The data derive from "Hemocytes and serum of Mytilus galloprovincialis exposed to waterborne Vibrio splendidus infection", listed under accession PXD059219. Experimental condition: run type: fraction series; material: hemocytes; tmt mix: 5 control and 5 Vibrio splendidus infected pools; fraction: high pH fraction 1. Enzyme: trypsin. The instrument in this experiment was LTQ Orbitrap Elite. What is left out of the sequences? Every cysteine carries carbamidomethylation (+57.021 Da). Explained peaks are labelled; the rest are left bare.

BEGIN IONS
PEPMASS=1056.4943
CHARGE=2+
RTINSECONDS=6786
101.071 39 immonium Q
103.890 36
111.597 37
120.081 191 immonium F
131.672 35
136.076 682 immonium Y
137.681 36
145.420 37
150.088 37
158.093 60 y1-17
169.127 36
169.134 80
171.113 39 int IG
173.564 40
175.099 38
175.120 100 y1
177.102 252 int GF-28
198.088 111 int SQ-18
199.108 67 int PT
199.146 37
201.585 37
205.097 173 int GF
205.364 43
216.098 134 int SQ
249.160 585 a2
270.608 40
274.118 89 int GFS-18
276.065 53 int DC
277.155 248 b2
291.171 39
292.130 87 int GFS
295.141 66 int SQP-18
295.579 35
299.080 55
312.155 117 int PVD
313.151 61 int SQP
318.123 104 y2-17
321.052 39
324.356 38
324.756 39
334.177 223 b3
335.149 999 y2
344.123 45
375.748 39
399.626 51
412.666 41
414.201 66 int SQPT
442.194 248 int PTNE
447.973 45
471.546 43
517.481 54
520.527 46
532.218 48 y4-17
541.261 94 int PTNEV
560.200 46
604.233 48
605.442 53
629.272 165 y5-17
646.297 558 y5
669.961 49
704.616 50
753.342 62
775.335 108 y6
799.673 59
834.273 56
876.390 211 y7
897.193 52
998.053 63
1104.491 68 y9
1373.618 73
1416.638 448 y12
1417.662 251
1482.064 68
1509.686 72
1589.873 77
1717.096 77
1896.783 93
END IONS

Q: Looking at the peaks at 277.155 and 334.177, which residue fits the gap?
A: The residue matching the gap of 57.022 is glycine (G), residue mass 57.021.

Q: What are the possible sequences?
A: YIGFSQPTNEVTEPVDCR
Match confidence: 0.99
Other contenders: none

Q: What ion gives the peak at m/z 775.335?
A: m/z 775.335 is labelled y6, which refers to the last 6 residues (EPVDCR), charge 1+.

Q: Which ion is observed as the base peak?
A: The m/z 335.149 peak is y2, meaning the last 2 residues (CR), charge 1+.

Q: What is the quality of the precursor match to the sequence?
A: Theoretical m/z 1056.4888; mass error +5.2 ppm.